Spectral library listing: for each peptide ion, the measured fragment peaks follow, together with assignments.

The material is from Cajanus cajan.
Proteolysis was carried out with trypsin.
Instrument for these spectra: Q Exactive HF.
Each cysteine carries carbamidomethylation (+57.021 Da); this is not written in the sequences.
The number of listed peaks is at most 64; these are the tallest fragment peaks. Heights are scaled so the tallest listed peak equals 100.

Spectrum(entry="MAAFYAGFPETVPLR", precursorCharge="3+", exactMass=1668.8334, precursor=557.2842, peakList=[(1091.946, 3), (1015.559, 9, "y9"), (866.523, 30), (848.513, 10), (838.530, 9), (811.467, 72, "y7"), (778.582, 4), (726.405, 5), (714.416, 42, "y6"), (703.457, 34), (702.456, 19), (696.401, 17, "y6-H2O"), (685.446, 4), (675.464, 3), (669.384, 4), (596.255, 3), (585.373, 67, "y5"), (555.385, 4), (532.325, 14), (511.329, 3), (484.324, 9, "y4"), (465.216, 4), (461.276, 5), (421.189, 3, "b4"), (408.192, 3), (406.237, 10, "y7++"), (397.232, 11, "y7-H2O++"), (385.256, 28, "y3"), (377.255, 3), (376.168, 4), (368.229, 18, "y3-NH3"), (362.207, 5), (341.254, 3), (341.106, 5), (328.149, 8, "int. PET"), (325.224, 3), (323.244, 3), (314.208, 3), (311.139, 10, "int. FY"), (310.139, 4, "int. PET-H2O"), (296.196, 4), (290.150, 4, "int. AAF"), (283.144, 17, "int. FY-CO"), (277.154, 4), (274.122, 10, "b3"), (261.160, 3), (260.196, 3), (251.150, 3), (249.160, 10), (247.142, 4), (247.129, 21), (245.129, 4, "int. FP"), (233.165, 3), (229.118, 4), (227.103, 20, "int. PE"), (211.144, 5, "int. PL"), (207.113, 4), (203.085, 5, "b2"), (199.108, 30, "int. PE-CO"), (183.149, 15, "int. PL-CO"), (175.119, 21, "y1"), (175.090, 10, "a2"), (136.076, 100, "immonium Y"), (134.045, 12)])
Probability correct: 99%

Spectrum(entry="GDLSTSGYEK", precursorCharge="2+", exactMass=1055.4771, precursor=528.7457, peakList=[(884.436, 16, "y8"), (867.435, 4), (781.341, 3, "b8"), (771.352, 100, "y7"), (753.344, 10, "y7-H2O"), (738.400, 4), (735.330, 9), (729.333, 3), (718.305, 10), (684.320, 54, "y6"), (583.272, 34, "y5"), (565.264, 2, "y5-H2O"), (538.216, 3), (496.239, 22, "y4"), (478.194, 4), (472.263, 3), (471.760, 2), (468.210, 8), (455.632, 3), (439.219, 14, "y3"), (381.178, 3), (355.161, 4, "b4-H2O"), (337.149, 2), (327.166, 3), (315.130, 4), (308.124, 5, "int. SGY"), (293.113, 3, "int. YE"), (286.139, 2, "b3"), (276.155, 17, "y2"), (270.144, 2), (258.145, 21, "a3"), (249.161, 2), (246.109, 2, "int. TSG"), (244.130, 2), (240.134, 14), (228.098, 3, "int. TSG-H2O"), (222.420, 7), (222.407, 27), (221.092, 3, "int. GY"), (201.123, 17, "int. LS"), (193.098, 3, "int. GY-CO"), (189.087, 4, "int. ST"), (183.113, 3, "int. LS-H2O"), (175.119, 11), (173.129, 4, "int. LS-CO"), (173.056, 13, "b2"), (171.113, 4), (171.076, 8, "int. ST-H2O"), (161.093, 3, "int. ST-CO"), (147.113, 17, "y1"), (145.061, 4, "a2"), (143.118, 11), (136.076, 20, "immonium Y"), (130.086, 7, "y1-NH3")])
Probability correct: 99%

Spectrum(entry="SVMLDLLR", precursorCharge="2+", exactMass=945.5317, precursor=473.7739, peakList=[(760.439, 99, "y6"), (743.413, 2, "y6-NH3"), (707.348, 4), (640.317, 1), (629.399, 44, "y5"), (612.372, 1, "y5-NH3"), (541.249, 6), (516.314, 32, "y4"), (499.289, 3, "y4-NH3"), (445.248, 3), (401.287, 39, "y3"), (384.261, 3, "y3-NH3"), (366.250, 1), (360.159, 15, "int. MLD"), (342.203, 7, "int. LDL"), (318.147, 2, "b3"), (312.178, 13), (288.203, 3, "y2"), (273.127, 4), (271.177, 6, "y2-NH3"), (245.132, 4, "int. ML"), (229.119, 5, "int. LD"), (227.176, 2, "int. LL"), (217.137, 15, "int. ML-CO"), (201.123, 7, "int. LD-CO"), (199.181, 4, "int. LL-CO"), (187.108, 21, "b2"), (183.113, 1), (175.119, 25, "y1"), (172.115, 5), (159.113, 100, "a2"), (158.093, 4, "y1-NH3"), (156.114, 2)])
Probability correct: 99%

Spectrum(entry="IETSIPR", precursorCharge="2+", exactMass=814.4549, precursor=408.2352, peakList=[(778.377, 3), (728.351, 3), (717.428, 5), (702.378, 43, "y6"), (684.368, 22, "y6-H2O"), (629.373, 16), (614.329, 3), (612.347, 4), (604.342, 41), (588.277, 9), (573.336, 100, "y5"), (531.286, 10), (529.308, 10), (517.309, 3), (515.292, 5), (473.285, 4), (472.288, 21, "y4"), (462.257, 4), (460.251, 5), (458.298, 15), (391.197, 33), (385.254, 3, "y3"), (374.213, 5), (373.186, 3), (356.160, 4), (331.209, 5), (304.167, 3), (294.181, 36), (286.153, 4), (272.172, 26, "y2"), (265.117, 3), (262.119, 10), (259.093, 9), (255.145, 43, "y2-NH3"), (253.093, 5), (249.123, 6), (246.182, 10), (245.125, 4), (243.134, 14, "b2"), (234.124, 91), (230.114, 4), (222.439, 14), (222.426, 30), (217.097, 12), (216.134, 3), (215.139, 33, "a2"), (214.155, 3), (212.140, 9), (199.180, 5), (197.129, 13), (196.145, 6), (185.165, 14), (175.119, 42, "y1"), (175.087, 6), (173.128, 4), (159.113, 13), (159.091, 9), (158.093, 14, "y1-NH3"), (147.119, 4), (147.113, 55), (143.118, 4), (136.076, 23), (130.086, 42), (130.065, 12)])
Probability correct: 99%